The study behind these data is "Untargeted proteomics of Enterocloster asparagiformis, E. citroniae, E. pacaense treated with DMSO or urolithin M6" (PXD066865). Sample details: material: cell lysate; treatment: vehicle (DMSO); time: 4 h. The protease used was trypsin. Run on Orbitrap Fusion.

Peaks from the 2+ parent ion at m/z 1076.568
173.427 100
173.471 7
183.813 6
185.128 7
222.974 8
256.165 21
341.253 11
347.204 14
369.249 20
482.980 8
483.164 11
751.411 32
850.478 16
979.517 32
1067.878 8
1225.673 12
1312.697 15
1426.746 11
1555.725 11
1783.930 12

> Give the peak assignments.
- 347.204: y3 +TAR
- 751.411: y7
- 850.478: y8 +V
- 979.517: y9 +E
- 1225.673: y11 +FV
- 1312.697: y12 +S
- 1426.746: y13 +N
- 185.128: b2 +IA
- 256.165: b3 +A
- 369.249: b4 +L
- 341.253: a4

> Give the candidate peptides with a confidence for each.
IAALLDENSFVEVGAYITAR 99%

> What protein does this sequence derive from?
Acetyl-CoA carboxylase carboxyltransferase component (ABID13_002804, A0A3E2VK74, Enterocloster citroniae), residues 13 to 32 (not unique: other genes encoding it, 1).

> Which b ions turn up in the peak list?
b2, b3 and b4.